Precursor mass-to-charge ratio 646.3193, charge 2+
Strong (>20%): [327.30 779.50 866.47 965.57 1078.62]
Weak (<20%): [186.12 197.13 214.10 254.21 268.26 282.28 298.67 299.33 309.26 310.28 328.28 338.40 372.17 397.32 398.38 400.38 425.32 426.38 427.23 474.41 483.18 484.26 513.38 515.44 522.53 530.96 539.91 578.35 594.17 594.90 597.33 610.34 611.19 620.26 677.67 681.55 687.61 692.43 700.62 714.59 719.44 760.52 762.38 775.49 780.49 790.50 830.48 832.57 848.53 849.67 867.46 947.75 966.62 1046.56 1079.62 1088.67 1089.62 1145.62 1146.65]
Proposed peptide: NVLVSSND[+57.0215]C[+57.0215]VK
Certainty: highly likely
PTMs: carbamidomethylation on D8 and carbamidomethylation on C9; Calculated monoisotopic mass: 1290.6238 Da; Error: +0.2 ppm; Bonds covered: 8 of 10; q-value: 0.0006; From protein: Focal adhesion kinase 1 (PTK2, Q05397); Species: Homo sapiens; Residues whose order the peaks leave open: N1-V2, D8-C9
Fragment annotation: {"a2": 186.12, "b2": 214.10, "a3": 299.33, "b3-18": 309.26, "b3": 327.30, "b4": 426.38, "b4 M+1": 427.23, "b5": 513.38, "y9^2": 539.91, "y4": 578.35, "y5": 692.43, "y6": 779.50, "y6 M+1": 780.49, "y7-18": 848.53, "y7": 866.47, "y7 M+1": 867.46, "y8": 965.57, "y8 M+1": 966.62, "b9": 1046.56, "y9": 1078.62, "y9 M+1": 1079.62, "b10": 1145.62, "b10 M+1": 1146.65}

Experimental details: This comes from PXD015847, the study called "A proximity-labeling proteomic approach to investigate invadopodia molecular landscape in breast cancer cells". This sample is of Homo sapiens origin. Recorded for this sample: strain: MDA-MB-231; material: cells; extract: avidin pulldown of biotinylated proteins. The peptides come from proteins digested with trypsin. Source instrument: LTQ Orbitrap Velos. Fragment masses are of low resolution, good to about 0.5 m/z.